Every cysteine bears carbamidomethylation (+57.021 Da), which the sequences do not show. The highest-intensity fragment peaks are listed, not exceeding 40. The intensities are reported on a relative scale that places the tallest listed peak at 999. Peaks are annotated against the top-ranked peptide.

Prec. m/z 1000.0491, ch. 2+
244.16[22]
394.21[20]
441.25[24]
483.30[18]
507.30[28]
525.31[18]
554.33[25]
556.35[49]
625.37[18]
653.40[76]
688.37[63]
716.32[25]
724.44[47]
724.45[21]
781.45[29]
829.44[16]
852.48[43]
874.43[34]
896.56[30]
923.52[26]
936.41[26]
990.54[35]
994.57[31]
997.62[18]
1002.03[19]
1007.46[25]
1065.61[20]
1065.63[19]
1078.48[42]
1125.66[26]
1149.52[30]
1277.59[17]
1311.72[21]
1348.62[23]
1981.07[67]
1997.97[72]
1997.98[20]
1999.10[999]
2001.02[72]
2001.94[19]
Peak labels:
244.16	y2
556.35	y5
896.56	y9
997.62	y10
1125.66	y12
1311.72	y14
525.31	b6
688.37	b7
874.43	b9
554.33	y12-18^2+
394.21	b5-18
507.30	b6-18
1999.10	prec
Assignment: GPASVLYGEGATGAVINVVPK
Estimated confidence: high, 90%
Lower-ranked matches: none
Modified residues: none
Precursor mass error: +2.5 ppm
Matched intensity: 61%
Cleavages seen: 7 of 20
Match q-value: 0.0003
Neutral mass: 1998.084 Da
Residues whose order the peaks leave open: G1-L6, G8-E9, G10-A11, G13-I16, N17-V19, P20-K21

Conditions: Proteolysis was carried out with trypsin. Note that the instrument was timsTOF HT.